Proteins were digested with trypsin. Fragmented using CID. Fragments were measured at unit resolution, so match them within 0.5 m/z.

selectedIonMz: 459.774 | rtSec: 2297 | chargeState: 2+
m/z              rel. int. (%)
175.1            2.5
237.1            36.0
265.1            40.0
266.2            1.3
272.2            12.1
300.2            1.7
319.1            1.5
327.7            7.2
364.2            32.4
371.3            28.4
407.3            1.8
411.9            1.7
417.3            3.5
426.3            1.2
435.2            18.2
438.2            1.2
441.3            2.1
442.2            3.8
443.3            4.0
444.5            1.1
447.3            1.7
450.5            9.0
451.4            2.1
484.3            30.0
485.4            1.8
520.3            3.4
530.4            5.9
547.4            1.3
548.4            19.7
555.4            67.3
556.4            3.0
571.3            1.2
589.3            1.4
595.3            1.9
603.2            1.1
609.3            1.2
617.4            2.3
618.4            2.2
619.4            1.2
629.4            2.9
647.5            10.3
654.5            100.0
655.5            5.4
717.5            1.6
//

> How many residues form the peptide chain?
Number of residues: 8.

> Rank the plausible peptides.
TYVALVPR
Confidence: 99%

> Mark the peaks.
y1 = 175.1; a2 = 237.1; b2 = 265.1; y2 = 272.2; y6 2+ = 327.7; b3 = 364.2; y3 = 371.3; b4-H2O = 417.3; b4 = 435.2; precursor-H2O 2+ = 450.5; y4 = 484.3; y4 isotope = 485.4; a5 = 520.3; b5-H2O = 530.4; b5 = 548.4; y5 = 555.4; y5 isotope = 556.4; b6-H2O = 629.4; b6 = 647.5; y6 = 654.5; y6 isotope = 655.5

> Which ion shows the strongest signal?
mz=654.5; ion=y6; description=the last 6 residues (VALVPR), charge 1+